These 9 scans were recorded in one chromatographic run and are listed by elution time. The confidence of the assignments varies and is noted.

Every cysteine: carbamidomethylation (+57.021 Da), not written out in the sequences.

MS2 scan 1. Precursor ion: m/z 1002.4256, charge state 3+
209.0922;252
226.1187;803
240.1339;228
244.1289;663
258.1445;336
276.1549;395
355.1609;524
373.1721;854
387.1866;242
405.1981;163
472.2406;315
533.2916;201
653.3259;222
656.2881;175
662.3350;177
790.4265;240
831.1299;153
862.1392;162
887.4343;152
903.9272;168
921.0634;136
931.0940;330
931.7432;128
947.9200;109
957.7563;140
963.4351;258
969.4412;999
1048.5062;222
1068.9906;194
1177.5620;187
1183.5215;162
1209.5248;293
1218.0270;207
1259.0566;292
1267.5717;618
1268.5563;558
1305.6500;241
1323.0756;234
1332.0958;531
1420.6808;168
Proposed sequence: unassigned

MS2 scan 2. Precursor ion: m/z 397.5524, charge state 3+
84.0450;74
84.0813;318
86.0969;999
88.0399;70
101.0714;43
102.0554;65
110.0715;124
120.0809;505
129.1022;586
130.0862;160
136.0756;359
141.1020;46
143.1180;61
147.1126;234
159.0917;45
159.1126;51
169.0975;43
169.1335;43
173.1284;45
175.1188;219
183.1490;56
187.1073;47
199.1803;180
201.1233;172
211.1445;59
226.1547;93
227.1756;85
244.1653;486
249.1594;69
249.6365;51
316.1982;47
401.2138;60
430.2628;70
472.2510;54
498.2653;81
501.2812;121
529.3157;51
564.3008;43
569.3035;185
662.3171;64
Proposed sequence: VKGDFDVSVPK
Probability correct: 90%
PTMs: none
Theoretical neutral mass: 1189.6343 Da
Protein match: Neuroblast differentiation-associated protein AHNAK (AHNAK, Q09666)
Location: 4863-4873
Taxon: Homo sapiens
Peak identities:
  147.1126 y1
  244.1653 y2
  430.2628 y4
  662.3171 b6
  129.1022 y1-H2O
  130.0862 y1-NH3
  226.1547 y2-H2O
  211.1445 b2-NH3
  84.0813 immonium K-NH3
  88.0399 immonium D
  120.0809 immonium F

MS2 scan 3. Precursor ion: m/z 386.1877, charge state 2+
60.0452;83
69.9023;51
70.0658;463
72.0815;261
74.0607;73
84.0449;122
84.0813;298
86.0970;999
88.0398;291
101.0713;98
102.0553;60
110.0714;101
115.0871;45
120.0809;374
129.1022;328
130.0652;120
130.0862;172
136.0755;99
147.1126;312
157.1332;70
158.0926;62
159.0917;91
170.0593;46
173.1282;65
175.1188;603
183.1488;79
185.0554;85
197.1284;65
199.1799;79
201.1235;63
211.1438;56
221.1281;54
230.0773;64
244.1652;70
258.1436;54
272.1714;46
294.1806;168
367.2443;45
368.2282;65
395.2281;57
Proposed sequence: no peptide assigned

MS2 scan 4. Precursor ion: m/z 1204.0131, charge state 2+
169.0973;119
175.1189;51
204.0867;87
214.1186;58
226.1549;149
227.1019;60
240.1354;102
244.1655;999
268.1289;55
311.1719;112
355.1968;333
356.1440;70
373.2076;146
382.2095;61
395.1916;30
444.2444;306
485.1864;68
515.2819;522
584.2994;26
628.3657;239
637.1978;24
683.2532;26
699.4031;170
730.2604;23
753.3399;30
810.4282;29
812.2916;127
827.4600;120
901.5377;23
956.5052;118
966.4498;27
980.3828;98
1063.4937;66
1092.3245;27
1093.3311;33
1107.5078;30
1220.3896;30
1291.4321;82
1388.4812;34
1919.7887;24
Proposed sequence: unknown

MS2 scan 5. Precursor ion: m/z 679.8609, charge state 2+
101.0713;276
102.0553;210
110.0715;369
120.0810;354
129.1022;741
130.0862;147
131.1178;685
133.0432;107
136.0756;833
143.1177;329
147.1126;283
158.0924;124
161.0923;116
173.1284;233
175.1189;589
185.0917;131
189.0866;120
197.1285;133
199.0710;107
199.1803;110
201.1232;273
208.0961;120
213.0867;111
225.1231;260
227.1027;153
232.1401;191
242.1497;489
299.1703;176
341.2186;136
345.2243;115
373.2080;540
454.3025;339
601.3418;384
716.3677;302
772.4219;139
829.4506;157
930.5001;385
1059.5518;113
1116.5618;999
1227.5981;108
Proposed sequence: LQGETLDQQLGR as its M+1 isotope
Probability correct: 90%
PTMs: none
Theoretical neutral mass: 1356.6997 Da
Peak identities:
  175.1189 y1
  232.1401 y2
  345.2243 y3
  601.3418 y5
  716.3677 y6
  829.4506 y7
  930.5001 y8
  1059.5518 y9
  1116.5618 y10
  242.1497 b2
  299.1703 b3
  158.0924 y1-NH3
  1227.5981 y11-NH3
  225.1231 b2-NH3
  101.0713 immonium Q
  102.0553 immonium E

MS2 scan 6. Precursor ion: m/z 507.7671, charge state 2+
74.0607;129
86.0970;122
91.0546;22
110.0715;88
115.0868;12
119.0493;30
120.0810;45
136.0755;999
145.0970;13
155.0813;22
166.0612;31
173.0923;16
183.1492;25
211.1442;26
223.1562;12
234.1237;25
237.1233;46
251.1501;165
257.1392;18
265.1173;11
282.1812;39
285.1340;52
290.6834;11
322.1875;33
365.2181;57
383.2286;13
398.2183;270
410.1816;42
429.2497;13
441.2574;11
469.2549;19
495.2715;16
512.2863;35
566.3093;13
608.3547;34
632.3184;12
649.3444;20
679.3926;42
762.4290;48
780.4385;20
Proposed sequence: none found

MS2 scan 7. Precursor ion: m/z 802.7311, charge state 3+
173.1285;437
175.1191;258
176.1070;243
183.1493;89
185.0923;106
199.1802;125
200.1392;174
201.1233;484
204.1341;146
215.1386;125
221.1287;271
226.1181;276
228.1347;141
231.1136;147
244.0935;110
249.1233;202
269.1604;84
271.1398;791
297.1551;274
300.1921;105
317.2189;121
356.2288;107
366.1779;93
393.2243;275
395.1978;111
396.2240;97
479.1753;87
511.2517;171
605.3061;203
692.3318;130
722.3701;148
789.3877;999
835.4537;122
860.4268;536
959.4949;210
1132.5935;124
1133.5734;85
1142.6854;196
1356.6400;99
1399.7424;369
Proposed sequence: SLVQDSLSTNSSDLVAPSPDAFR
Probability correct: 90%
PTMs: none
Theoretical neutral mass: 2405.1710 Da
Protein match: TP53-binding protein 1 (TP53BP1, Q12888)
Location: 349-371
Taxon: Homo sapiens
Peak identities:
  175.1191 y1
  393.2243 y3
  605.3061 y5
  692.3318 y6
  789.3877 y7
  395.1978 y7 2+
  860.4268 y8
  959.4949 y9
  201.1233 b2
  300.1921 b3
  173.1285 a2
  185.0923 int PS
  200.1392 int VQ-CO
  228.1347 int VQ
  244.0935 int QD

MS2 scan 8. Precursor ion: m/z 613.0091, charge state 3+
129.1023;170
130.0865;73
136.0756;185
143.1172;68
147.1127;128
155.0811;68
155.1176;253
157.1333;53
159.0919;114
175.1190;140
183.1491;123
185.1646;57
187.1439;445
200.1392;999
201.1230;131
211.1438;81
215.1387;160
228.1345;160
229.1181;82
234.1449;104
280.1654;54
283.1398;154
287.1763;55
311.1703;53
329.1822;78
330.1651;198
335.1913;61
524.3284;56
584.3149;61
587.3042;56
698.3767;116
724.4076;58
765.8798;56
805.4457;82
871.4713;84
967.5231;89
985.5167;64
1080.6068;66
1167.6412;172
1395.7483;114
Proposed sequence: QVNGM(+15.99)FPRLNPILPPK
Probability correct: 55%
Runners-up: anything else 45%
Peak identities:
  147.1127 y1
  805.4457 y14 2+
  228.1345 b2
  129.1023 y1-H2O
  130.0865 y1-NH3
  200.1392 a2

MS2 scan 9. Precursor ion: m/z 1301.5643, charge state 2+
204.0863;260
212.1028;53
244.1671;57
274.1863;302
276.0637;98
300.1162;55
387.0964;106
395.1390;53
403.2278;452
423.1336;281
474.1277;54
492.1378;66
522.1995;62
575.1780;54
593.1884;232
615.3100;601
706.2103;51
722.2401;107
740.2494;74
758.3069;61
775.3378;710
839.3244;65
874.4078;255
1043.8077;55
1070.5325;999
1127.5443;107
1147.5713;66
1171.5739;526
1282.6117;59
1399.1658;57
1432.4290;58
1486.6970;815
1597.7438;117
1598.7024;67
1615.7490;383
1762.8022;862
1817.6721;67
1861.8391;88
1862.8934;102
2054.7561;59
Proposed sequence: unknown
Several fragments fit a peptide of similar m/z: TSECDFVFEWETPVVCPDEVR, charge 2, m/z 1301.07; its peaks: y2 274.1863, y3 403.2278, b5 593.1884, y5 615.3100, y6 775.3378, b7 839.3244, y7 874.4078, y9 1070.5325, y10 1171.5739, y12 1486.6970, y13 1615.7490, y14 1762.8022

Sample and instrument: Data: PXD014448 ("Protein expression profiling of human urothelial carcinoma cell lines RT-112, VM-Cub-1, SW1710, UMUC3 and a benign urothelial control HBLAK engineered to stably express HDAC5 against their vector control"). Biological source: Homo sapiens. Cells lysed in urea/thiourea/CHAPS buffer, proteins stacked in acrylamide gel, in-gel trypsin digestion; label-free LC-MS on Ultimate 3000 RSLC with 2 h gradient and Q Exactive Plus, data-dependent top10; MaxQuant LFQ. The sample: strain: SW1710; material: cultured cells; genotype: HDAC5 overexpression (lentiviral); health: urothelial carcinoma; medium: DMEM GlutaMAX with 10% fetal calf serum. The digestion used trypsin. The fragmentation method was HCD.